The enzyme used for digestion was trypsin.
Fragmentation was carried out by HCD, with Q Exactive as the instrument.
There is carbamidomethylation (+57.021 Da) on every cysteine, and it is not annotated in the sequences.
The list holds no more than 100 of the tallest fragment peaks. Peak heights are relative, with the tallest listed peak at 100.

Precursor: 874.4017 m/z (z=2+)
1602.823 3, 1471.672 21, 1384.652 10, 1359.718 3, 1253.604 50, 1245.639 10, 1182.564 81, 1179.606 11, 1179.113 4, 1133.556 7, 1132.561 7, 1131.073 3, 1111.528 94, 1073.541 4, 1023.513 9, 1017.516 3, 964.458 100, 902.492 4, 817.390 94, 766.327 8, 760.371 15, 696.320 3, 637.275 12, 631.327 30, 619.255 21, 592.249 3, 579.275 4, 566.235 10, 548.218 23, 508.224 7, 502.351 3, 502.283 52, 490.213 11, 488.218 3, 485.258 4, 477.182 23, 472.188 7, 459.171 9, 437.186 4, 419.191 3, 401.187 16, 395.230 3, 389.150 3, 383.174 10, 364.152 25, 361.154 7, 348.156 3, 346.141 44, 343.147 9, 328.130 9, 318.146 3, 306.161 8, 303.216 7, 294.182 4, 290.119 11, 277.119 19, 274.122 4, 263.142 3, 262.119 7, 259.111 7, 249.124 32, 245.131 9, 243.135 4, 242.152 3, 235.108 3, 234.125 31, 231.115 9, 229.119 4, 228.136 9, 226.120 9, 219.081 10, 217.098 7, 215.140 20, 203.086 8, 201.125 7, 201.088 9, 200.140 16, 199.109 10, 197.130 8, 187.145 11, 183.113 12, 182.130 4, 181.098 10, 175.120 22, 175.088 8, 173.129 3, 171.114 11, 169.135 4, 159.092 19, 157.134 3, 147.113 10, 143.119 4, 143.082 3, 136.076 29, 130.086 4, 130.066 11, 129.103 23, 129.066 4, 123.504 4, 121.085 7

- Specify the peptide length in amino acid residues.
  15 residues in total.

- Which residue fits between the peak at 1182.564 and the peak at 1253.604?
  The gap equals 71.040 and corresponds to alanine (A), which has a residue mass of 71.037.

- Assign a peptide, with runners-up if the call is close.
  EFSMAAFFGEEPVMR (confidence 0.99)

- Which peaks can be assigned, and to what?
  175.120  y1
306.161  y2
502.283  y4
631.327  y5
760.371  y6
817.390  y7
964.458  y8
1111.528  y9
1182.564  y10
1253.604  y11
1384.652  y12
1471.672  y13
277.119  b2
364.152  b3
566.235  b5
485.258  y4-NH3
259.111  b2-H2O
346.141  b3-H2O
477.182  b4-H2O
548.218  b5-H2O
619.255  b6-H2O
766.327  b7-H2O
249.124  a2
143.082  internal AA
169.135  internal PV-CO
197.130  internal PV
203.086  internal MA
217.098  internal FS-H2O
219.081  internal SM
231.115  internal VM
235.108  internal FS
274.122  internal MAA
290.119  internal SMA
361.154  internal SMAA
437.186  internal FSMA

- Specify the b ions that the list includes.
  b2, b3 and b5.

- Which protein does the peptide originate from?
  Uncharacterized protein (NEMVEDRAFT_v1g246312, A7SN52), residues 357 to 371 (shared; other genes: 1).

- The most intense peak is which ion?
  Peak m/z 964.458 -> y8: the last 8 residues (FGEEPVMR), charge 1+.